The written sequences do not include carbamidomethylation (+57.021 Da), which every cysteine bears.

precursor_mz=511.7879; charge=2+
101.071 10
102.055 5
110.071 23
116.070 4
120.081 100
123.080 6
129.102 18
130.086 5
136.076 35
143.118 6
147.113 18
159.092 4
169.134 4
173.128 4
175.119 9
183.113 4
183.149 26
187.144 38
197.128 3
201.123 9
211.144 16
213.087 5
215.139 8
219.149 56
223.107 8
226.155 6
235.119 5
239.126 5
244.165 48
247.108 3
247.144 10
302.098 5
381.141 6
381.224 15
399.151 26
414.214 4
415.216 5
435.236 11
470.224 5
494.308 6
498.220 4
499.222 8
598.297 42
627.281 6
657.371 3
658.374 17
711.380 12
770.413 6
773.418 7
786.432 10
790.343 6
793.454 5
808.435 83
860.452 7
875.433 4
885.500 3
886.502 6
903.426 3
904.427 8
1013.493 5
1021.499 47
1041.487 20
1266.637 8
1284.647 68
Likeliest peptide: TLPIYPYR
Estimated confidence: 99%
Modified residues: none
Calculated mass: 1021.5597 Da
Precursor mass error: +1.5 ppm
Explained intensity: 25%
Cleavages seen: 5 of 7
Measured neutral mass: 1021.561 Da
Residues the ladder does not order: T1-L2, P6-Y7
Peaks accounted for: immonium Y = 136.076; y1 = 175.119; a2 = 187.144; b2-H2O = 197.128; b2 = 215.139; y3 = 435.236; y4 = 598.297; y5 = 711.380; y6 = 808.435

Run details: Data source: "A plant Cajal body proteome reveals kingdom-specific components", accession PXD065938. The sample under study is from Nicotiana benthamiana. Recorded for this sample: material: leaf nuclear fractions and isolated Cajal bodies; extract: fluorescence-activated sorted nuclei and particles, crosslink reversed; method: label-free, Orbitrap Exploris 480, top20 HCD; pooled peak list. The digest was prepared with trypsin. Fragments with a clear isotope pattern were recalculated as singly charged ions.